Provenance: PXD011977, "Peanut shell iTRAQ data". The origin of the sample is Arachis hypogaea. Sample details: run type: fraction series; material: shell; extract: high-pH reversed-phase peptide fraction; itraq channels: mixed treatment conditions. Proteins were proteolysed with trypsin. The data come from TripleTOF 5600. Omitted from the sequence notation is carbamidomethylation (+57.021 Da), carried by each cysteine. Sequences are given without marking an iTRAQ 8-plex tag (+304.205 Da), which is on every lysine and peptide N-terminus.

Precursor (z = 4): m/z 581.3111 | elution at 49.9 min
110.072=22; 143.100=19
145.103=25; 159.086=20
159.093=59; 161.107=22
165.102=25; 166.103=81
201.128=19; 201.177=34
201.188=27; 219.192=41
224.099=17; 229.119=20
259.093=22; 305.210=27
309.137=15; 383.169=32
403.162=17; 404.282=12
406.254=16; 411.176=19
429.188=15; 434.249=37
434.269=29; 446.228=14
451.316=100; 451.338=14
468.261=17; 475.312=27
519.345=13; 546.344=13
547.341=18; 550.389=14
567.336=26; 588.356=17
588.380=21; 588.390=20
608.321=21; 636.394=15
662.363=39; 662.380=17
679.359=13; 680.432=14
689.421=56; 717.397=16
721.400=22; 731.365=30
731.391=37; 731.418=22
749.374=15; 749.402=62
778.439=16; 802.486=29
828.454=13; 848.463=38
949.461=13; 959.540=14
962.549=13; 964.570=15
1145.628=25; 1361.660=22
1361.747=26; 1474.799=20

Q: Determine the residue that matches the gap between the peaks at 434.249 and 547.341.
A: Gap 113.092: leucine or isoleucine (L/I), residue mass 113.084.

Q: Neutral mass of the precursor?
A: 2321.215 Da, i.e. (m/z − 1.00728) × 4.

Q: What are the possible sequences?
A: {"ELDSVLSEWLEEHK": "99%"}

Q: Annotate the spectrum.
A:
mz,ion
451.316,y(1)
588.380,y(2)
959.540,y(5)
1145.628,y(6)
1474.799,y(9)
434.249,b(1)
547.341,b(2)
662.363,b(3)
749.402,b(4)
848.463,b(5)
828.454,y(4)-H2O
778.439,y(10)-H2O^2+
731.391,b(4)-H2O
406.254,a(1)
519.345,a(2)
721.400,a(4)
403.162,internal SEW
110.072,immonium H
159.093,immonium W
305.210,intact tag

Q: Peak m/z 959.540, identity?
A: Peak m/z 959.540 -> y(5): the last 5 residues (LEEHK), charge 1+.